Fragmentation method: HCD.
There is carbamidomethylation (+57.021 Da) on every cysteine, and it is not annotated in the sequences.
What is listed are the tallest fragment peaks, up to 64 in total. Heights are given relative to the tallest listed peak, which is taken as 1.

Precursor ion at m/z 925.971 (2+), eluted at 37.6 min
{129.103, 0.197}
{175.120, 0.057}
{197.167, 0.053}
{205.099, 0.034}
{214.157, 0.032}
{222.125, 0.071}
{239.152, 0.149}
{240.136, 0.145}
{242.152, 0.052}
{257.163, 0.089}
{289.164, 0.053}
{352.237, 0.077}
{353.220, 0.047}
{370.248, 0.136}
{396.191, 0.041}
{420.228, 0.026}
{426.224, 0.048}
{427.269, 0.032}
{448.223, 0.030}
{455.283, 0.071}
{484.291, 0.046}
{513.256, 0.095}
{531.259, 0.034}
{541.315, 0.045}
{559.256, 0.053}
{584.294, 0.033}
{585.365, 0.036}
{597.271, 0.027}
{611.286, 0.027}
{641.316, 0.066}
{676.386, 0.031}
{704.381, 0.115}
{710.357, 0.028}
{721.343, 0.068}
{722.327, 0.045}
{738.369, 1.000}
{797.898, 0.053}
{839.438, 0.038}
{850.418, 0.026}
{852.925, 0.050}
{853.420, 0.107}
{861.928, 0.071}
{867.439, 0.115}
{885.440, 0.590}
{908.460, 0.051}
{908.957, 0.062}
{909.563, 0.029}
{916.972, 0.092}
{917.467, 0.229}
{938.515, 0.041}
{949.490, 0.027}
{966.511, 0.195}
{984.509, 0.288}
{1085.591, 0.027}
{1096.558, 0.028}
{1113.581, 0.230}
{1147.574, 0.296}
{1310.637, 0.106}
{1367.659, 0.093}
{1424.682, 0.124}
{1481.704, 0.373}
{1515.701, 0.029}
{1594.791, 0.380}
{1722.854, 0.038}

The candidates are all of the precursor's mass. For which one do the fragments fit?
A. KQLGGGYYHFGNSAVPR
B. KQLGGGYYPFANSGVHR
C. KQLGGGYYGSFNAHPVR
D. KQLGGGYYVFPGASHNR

The answer is D. Matched b and y ions by option: 18 for A, 18 for B, 18 for C and 27 for D.

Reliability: 99%
Annotated peaks: y1 175.120; internal-QL-CO 214.157; b2-H2O 239.152; b2-NH3 240.136; internal-QL 242.152; b2 257.163; y2 289.164; b3-H2O 352.237; b3-NH3 353.220; b3 370.248; y3 426.224; b4 427.269; b5 484.291; y4 513.256; b6 541.315; y5 584.294; y6 641.316; a7 676.386; b7 704.381; y7-NH3 721.343; y7 738.369; y15^2 797.898; b8-NH3 850.418; y16-H2O^2 852.925; y16-NH3^2 853.420; y16^2 861.928; b8 867.439; y8 885.440; prec-H2O^2 916.972; prec-NH3^2 917.467; a9 938.515; b9-NH3 949.490; b9 966.511; y9 984.509; a10 1085.591; b10-NH3 1096.558; b10 1113.581; y10 1147.574; y11 1310.637; y12 1367.659; y13 1424.682; y14 1481.704; y15 1594.791; y16 1722.854